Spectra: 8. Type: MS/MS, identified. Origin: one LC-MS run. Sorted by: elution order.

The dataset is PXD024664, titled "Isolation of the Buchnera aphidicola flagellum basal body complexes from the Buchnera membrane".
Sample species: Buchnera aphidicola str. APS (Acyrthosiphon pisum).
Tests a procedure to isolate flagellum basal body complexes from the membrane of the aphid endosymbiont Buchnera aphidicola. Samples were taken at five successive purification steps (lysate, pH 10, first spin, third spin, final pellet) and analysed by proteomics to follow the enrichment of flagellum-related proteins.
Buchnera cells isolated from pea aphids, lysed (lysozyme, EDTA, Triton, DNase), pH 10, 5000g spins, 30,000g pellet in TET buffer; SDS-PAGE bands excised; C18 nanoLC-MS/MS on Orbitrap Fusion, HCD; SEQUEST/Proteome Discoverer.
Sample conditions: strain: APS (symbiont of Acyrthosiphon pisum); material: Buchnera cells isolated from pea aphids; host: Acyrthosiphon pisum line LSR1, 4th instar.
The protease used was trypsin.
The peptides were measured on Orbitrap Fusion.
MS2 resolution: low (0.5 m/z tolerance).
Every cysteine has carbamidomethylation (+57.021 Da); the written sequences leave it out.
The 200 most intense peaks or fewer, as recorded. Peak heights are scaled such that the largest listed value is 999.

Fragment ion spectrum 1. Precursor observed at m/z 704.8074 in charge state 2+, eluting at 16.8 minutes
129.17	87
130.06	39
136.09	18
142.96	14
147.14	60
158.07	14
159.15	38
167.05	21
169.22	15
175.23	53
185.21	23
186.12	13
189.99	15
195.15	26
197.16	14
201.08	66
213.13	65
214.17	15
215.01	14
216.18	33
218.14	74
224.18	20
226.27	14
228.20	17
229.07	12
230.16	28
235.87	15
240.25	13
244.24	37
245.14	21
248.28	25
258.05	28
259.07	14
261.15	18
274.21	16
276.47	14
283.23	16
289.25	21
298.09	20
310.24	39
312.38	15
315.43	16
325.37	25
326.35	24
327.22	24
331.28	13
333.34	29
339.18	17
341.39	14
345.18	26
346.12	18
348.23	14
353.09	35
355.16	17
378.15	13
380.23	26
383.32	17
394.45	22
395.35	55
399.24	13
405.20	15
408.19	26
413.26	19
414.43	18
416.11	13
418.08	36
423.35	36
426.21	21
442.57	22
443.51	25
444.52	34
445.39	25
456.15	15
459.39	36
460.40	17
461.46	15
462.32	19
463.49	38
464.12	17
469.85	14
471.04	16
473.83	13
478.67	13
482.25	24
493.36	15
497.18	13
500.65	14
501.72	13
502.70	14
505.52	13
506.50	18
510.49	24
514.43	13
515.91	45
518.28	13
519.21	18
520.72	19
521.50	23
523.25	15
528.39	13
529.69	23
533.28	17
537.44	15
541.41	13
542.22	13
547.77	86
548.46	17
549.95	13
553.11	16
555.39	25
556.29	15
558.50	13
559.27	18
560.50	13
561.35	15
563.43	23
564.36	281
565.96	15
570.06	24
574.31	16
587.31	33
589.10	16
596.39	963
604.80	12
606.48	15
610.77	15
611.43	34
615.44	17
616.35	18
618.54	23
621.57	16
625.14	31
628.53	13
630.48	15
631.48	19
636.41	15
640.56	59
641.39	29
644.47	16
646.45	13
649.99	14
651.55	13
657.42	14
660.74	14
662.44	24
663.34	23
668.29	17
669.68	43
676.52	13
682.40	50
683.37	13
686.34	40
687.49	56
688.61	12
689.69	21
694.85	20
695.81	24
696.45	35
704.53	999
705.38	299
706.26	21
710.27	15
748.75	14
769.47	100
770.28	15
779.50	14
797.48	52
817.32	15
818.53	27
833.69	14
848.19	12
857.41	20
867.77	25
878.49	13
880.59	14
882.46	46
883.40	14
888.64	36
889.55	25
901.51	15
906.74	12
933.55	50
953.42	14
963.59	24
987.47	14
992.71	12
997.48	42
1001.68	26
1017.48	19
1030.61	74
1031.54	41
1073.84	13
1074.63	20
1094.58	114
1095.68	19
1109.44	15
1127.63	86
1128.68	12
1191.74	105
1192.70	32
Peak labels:
y11^2	596.39
y10	1094.58
y11	1191.74
y7	769.47
y1-18	129.17
y10^2	547.77
b2	218.14
y1	147.14
y3	395.35
y6	682.40
y8	882.46
y5	611.43
y11 iso1	1192.70
y2	248.28
y10 iso1	1095.68
y7 iso1	770.28
y8 iso1	883.40
y6 iso1	683.37
Best match: GCPPDISASEM[+15.9949]TK (prob. 0.99)
Monoisotopic mass: 1407.6010 Da | Share of listed intensity explained: 26% | Observed mass: 1407.600 Da

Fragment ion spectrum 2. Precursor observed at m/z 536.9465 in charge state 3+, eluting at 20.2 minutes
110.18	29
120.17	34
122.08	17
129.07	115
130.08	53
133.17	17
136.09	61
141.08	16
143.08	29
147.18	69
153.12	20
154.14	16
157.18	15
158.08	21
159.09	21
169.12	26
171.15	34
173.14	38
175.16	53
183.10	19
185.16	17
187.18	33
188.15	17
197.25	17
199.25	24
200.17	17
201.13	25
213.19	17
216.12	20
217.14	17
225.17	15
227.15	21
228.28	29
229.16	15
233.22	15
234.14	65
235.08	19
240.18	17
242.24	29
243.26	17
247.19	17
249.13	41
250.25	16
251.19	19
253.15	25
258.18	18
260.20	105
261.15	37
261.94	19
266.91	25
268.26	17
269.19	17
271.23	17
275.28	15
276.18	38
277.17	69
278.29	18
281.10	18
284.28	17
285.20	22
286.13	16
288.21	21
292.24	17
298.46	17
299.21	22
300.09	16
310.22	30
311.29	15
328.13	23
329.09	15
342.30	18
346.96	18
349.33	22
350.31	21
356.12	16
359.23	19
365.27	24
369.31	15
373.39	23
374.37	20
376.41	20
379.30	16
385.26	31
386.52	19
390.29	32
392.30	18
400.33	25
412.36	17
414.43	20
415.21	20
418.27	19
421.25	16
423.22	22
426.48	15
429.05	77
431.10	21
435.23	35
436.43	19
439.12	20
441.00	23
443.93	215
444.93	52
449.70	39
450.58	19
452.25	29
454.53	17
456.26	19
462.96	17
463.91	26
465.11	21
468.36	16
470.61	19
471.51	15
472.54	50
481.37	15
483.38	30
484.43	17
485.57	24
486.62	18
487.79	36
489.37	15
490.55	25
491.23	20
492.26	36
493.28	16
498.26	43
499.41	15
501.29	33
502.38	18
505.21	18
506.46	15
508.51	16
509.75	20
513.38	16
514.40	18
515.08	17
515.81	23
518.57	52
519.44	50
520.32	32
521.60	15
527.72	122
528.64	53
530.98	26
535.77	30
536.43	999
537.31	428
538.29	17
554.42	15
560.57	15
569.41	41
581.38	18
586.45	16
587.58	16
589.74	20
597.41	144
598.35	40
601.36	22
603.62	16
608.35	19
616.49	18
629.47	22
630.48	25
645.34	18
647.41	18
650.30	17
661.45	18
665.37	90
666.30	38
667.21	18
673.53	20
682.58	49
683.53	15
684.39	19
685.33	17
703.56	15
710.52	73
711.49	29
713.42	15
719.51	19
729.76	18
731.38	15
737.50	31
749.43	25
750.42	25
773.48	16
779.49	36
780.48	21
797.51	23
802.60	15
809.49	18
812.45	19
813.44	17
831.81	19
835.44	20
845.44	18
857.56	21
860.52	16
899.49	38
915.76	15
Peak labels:
b5	597.41
y1-18	129.07
y7	665.37
b6	710.52
y1	147.18
y2	234.14
b5 iso1	598.35
y7 iso1	666.30
y9	899.49
b9^2	501.29
b3	385.26
b6 iso1	711.49
a2	242.24
b7	797.51
y8	812.45
y6	608.35
b4-17	481.37
Best match: LRDIVISM[+15.9949]GASTDSK (prob. 0.99)
Monoisotopic mass: 1607.8189 Da | Share of listed intensity explained: 13% | Observed mass: 1607.818 Da

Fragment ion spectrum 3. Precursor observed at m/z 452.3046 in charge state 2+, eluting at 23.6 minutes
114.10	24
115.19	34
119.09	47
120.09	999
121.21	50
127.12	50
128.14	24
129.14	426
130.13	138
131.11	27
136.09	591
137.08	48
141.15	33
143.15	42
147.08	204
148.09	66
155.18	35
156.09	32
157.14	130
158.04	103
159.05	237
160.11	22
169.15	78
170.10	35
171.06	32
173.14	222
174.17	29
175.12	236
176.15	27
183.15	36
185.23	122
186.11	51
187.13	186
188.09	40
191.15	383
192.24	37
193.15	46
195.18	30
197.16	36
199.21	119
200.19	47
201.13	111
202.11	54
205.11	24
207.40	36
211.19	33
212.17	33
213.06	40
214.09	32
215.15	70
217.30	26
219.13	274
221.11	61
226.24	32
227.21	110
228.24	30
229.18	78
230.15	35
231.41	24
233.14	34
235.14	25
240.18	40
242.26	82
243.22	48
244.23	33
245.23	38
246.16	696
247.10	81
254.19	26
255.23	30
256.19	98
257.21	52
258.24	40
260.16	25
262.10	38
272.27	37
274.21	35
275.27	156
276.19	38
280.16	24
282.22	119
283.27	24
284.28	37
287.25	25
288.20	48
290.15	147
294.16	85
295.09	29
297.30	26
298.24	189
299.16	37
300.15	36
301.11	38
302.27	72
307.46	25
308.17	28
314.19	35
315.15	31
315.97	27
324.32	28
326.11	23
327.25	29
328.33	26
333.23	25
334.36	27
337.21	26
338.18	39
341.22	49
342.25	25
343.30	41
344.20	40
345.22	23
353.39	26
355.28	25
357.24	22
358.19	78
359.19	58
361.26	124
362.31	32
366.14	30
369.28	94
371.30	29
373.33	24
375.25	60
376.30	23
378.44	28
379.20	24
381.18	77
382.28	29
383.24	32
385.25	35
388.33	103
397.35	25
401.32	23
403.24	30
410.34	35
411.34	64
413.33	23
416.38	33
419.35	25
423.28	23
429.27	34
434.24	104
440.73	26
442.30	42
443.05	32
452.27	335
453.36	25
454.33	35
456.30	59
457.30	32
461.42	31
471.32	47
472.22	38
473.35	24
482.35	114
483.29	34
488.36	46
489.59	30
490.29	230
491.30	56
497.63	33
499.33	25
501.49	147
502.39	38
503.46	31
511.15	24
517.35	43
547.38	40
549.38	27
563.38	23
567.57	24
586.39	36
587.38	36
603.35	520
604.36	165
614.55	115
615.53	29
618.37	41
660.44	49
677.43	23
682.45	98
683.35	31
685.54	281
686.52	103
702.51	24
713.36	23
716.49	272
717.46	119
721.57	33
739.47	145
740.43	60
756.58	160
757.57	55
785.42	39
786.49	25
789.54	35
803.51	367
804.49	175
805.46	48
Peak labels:
y1-18	129.14
a2	191.15
y6	685.54
b2	219.13
y1	147.08
y7	756.58
y2	275.27
b3	290.15
y4	501.49
b7-18 or y7-17	739.47
y5	614.55
b2-18	201.13
y6 iso1	686.52
y3	388.33
y4 iso1	502.39
b4	403.24
y5 iso1	615.53
Best match: FAAILLKK (prob. 0.99)
Monoisotopic mass: 902.5953 Da | Share of listed intensity explained: 18% | Observed mass: 902.595 Da

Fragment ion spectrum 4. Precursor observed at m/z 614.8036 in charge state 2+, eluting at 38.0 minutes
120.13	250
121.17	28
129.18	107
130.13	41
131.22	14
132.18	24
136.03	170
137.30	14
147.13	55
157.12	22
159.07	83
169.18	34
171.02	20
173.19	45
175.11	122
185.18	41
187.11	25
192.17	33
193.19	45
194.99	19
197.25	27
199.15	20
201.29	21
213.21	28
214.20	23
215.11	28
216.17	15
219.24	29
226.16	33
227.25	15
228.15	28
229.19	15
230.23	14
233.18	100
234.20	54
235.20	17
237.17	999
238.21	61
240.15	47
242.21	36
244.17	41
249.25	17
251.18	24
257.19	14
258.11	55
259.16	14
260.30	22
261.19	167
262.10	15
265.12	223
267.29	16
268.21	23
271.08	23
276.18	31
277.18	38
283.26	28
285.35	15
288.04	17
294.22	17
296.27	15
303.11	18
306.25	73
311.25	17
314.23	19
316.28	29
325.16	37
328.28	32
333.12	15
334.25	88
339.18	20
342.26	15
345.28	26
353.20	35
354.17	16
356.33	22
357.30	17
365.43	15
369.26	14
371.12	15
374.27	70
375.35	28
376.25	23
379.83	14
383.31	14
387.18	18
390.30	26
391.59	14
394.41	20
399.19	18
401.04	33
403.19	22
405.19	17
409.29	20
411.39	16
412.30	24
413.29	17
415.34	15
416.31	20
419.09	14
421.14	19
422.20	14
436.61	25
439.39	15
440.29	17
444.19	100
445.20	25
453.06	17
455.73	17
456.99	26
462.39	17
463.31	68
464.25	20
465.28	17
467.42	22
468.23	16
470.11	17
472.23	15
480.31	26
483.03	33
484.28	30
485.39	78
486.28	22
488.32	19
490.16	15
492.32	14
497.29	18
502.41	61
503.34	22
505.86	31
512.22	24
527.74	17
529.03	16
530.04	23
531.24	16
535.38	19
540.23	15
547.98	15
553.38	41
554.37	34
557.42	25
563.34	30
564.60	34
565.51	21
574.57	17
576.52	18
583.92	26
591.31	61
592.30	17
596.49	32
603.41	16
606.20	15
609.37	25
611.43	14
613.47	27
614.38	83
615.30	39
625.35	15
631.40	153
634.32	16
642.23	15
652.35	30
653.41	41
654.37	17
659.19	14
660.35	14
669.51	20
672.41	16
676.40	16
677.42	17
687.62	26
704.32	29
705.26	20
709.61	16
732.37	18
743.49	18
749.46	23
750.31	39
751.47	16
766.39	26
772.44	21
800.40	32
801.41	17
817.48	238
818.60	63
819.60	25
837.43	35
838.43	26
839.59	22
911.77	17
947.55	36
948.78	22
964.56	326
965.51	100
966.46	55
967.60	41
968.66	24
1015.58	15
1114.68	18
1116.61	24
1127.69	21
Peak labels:
a2	237.17
y7	964.56
imm(F)	120.13
y6	817.48
b2	265.12
imm(Y)	136.03
y2	261.19
y5	631.40
y1-18	129.18
y7 iso1	965.51
imm(W)	159.07
y3	374.27
y6 iso1	818.60
y4	502.41
y1	147.13
y2-17	244.17
y7-17	947.55
b6-18	837.43
y6-17	800.40
b3	412.30
y3-18	356.33
y4 iso1	503.34
y8	1127.69
y6-17 iso1	801.41
Best match: TYFWEQINK (prob. 0.99)
Monoisotopic mass: 1227.5924 Da | Share of listed intensity explained: 42% | Observed mass: 1227.593 Da

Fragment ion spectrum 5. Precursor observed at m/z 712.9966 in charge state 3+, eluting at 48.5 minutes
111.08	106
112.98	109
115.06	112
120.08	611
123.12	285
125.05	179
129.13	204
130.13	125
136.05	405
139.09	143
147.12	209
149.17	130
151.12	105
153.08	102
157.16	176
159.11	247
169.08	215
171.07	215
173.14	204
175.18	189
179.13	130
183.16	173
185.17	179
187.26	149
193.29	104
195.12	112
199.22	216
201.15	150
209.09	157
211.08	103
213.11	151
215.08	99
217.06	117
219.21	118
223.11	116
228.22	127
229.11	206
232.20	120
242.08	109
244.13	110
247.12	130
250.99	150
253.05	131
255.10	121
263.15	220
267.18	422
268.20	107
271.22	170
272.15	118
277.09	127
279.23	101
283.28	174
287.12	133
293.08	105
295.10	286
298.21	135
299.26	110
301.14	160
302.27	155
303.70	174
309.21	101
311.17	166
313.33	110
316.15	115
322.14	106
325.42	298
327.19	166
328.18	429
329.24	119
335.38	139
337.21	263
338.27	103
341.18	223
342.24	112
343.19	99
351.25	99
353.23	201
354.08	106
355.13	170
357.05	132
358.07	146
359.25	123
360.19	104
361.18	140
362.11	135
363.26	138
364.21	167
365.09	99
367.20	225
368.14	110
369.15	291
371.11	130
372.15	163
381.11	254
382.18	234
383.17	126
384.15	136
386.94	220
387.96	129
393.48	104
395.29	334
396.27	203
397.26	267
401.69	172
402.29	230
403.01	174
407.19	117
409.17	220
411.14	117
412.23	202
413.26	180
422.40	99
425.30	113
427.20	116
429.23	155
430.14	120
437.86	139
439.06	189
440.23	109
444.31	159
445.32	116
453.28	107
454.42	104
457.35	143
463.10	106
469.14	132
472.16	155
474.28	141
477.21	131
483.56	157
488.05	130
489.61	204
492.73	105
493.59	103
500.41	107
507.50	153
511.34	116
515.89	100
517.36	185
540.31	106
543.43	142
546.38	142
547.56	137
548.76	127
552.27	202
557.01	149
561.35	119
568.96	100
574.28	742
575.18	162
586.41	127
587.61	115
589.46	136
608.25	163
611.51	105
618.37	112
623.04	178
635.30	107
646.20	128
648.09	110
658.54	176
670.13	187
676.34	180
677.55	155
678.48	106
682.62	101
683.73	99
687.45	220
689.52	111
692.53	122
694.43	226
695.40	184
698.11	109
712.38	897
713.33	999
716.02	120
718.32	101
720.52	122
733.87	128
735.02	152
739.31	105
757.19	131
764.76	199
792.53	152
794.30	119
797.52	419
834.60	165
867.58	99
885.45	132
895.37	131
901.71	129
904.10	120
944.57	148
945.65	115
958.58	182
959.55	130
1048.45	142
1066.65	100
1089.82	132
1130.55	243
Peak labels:
y5	574.28
b3	328.18
imm(Y)	136.05
y3	402.29
y6	687.45
b2	229.11
y1	175.18
y4	517.36
y9	958.58
y5 iso1	575.18
b9	1048.45
b8	885.45
y9 iso1	959.55
Best match: VEVETPDDYMGDVIGDLNR (prob. 0.90)
Monoisotopic mass: 2135.9681 Da | Share of listed intensity explained: 10% | Observed mass: 2135.968 Da

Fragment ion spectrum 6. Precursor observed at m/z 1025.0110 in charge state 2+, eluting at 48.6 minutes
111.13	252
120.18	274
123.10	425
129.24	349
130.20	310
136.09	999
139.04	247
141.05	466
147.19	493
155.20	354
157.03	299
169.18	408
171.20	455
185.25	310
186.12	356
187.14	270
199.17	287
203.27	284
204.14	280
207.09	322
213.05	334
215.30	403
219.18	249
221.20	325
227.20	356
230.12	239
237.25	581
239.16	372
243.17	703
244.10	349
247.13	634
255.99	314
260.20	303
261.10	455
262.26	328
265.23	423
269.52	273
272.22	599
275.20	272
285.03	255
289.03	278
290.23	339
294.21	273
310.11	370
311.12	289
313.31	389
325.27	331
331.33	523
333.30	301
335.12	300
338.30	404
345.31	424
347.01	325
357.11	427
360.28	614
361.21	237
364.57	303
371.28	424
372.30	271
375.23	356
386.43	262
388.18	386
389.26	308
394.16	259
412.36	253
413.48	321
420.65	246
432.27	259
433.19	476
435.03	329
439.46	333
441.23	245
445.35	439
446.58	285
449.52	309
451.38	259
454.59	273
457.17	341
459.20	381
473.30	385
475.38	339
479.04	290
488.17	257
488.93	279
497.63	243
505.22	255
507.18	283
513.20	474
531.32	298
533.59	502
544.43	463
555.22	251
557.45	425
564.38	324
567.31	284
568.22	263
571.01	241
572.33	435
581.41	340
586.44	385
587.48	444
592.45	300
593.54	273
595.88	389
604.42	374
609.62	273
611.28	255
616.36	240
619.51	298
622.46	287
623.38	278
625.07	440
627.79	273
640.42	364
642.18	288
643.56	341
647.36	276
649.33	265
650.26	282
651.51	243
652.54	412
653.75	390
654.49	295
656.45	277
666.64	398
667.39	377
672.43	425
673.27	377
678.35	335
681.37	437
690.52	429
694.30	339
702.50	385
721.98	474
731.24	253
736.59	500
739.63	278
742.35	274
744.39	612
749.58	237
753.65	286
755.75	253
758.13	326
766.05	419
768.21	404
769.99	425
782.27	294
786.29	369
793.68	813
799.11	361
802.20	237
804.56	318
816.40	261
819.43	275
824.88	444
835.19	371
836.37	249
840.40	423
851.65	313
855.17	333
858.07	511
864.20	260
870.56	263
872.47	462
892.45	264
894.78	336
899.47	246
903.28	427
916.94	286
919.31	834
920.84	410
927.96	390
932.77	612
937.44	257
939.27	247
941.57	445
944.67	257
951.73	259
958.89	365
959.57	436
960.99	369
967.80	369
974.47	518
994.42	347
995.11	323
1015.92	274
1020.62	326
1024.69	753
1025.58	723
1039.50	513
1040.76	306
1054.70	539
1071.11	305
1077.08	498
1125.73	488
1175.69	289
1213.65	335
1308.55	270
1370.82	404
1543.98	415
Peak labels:
a2	237.25
y10	1054.70
y3	331.33
y1	147.19
y11	1125.73
y6	544.43
b2	265.23
y14	1370.82
y5	473.30
y9	967.80
b5	564.38
y8	804.56
y2	260.20
b4	507.18
b8-18	819.43
imm(F)	120.18
a6	651.51
Best match: YTIEGDASSASYFLAAAAIK (prob. 0.90)
Monoisotopic mass: 2048.0102 Da | Share of listed intensity explained: 9% | Observed mass: 2048.007 Da

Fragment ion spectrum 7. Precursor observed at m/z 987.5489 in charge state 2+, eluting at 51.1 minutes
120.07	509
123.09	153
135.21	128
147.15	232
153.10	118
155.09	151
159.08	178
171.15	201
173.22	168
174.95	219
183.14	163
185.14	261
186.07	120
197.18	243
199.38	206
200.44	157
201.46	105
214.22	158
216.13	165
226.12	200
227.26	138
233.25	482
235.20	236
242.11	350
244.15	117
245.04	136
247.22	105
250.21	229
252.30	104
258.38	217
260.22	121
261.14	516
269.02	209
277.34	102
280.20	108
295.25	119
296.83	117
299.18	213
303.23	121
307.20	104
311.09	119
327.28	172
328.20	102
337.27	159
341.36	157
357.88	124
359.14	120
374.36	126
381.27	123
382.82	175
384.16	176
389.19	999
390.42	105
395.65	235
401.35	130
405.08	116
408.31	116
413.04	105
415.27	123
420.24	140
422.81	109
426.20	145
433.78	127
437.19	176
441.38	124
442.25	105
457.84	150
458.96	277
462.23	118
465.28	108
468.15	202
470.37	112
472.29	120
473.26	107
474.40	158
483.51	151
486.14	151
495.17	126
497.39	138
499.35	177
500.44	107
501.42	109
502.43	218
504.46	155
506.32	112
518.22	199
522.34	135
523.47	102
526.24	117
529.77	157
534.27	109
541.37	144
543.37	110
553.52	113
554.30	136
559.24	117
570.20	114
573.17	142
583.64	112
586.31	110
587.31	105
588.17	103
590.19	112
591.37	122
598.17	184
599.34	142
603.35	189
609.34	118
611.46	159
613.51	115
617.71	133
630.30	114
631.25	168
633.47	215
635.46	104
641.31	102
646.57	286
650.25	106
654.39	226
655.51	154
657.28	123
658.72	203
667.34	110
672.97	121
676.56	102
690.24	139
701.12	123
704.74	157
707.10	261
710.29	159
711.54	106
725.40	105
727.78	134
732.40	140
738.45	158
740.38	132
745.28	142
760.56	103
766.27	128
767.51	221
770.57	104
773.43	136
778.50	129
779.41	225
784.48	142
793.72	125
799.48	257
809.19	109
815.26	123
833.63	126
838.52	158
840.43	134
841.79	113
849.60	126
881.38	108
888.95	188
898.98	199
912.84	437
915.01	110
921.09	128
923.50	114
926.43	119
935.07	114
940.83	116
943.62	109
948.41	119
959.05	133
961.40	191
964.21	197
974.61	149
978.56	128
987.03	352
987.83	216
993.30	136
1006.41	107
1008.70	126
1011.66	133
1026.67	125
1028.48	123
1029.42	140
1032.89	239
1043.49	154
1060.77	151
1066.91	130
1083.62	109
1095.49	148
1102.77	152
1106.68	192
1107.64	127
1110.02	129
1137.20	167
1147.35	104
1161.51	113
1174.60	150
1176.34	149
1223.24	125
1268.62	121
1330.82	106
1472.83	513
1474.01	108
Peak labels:
b3	389.19
y3 or b2	261.14
y15	1472.83
a2	233.25
y1	147.15
y6	518.22
b7-17	784.48
b5	599.34
y8	732.40
a7	773.43
precursor-18^2	978.56
y15 iso1	1474.01
Best match: FIQIPTTLLSQVDASVGGK (prob. 0.99)
Monoisotopic mass: 1973.0833 Da | Share of listed intensity explained: 12% | Observed mass: 1973.083 Da

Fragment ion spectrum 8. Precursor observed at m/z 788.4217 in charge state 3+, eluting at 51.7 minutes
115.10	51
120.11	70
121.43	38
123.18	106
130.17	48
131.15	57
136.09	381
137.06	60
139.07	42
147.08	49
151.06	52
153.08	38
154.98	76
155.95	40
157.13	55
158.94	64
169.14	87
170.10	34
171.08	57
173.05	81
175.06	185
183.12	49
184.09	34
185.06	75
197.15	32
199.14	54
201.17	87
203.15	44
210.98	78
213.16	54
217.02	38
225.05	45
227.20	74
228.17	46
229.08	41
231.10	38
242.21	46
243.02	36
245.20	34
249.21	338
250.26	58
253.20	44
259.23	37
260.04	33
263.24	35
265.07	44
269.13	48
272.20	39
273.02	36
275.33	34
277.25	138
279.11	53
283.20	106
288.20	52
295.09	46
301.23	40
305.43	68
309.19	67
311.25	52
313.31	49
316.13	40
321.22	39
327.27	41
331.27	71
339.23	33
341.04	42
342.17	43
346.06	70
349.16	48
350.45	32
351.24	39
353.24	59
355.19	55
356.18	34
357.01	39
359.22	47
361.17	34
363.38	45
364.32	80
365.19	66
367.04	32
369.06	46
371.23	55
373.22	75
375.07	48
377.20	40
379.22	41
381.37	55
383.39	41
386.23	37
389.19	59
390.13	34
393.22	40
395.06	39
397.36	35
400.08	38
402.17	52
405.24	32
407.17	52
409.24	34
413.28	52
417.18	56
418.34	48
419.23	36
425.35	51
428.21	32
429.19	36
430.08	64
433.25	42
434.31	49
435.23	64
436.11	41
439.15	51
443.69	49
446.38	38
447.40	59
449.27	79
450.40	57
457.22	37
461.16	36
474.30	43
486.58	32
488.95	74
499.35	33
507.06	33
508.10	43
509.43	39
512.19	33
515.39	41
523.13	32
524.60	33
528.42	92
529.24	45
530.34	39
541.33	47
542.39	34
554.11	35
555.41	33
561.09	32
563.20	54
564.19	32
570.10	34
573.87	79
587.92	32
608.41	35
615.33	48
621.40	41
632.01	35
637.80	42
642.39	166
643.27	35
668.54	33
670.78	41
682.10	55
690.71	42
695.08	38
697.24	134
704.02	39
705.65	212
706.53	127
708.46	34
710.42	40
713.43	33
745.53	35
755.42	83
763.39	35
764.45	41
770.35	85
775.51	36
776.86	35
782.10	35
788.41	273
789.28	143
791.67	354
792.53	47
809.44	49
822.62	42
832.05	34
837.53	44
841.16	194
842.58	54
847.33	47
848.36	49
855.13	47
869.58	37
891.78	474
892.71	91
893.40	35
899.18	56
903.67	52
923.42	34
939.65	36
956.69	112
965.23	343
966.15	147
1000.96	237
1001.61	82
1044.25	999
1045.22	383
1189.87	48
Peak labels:
y19^2	1044.25
y16^2	891.78
imm(Y)	136.09
y14^2	791.67
y17^2	965.23
a2	249.21
y18^2	1000.96
y12^2	705.65
y15^2	841.16
y1	175.06
b2	277.25
y9^2 or y14^3	528.42
y2	331.27
imm(F)	120.11
y4	541.33
y8	869.58
Best match: YLSAFTVGDQLLWGAAEPLRR (prob. 0.99)
Monoisotopic mass: 2362.2434 Da | Share of listed intensity explained: 30% | Observed mass: 2362.243 Da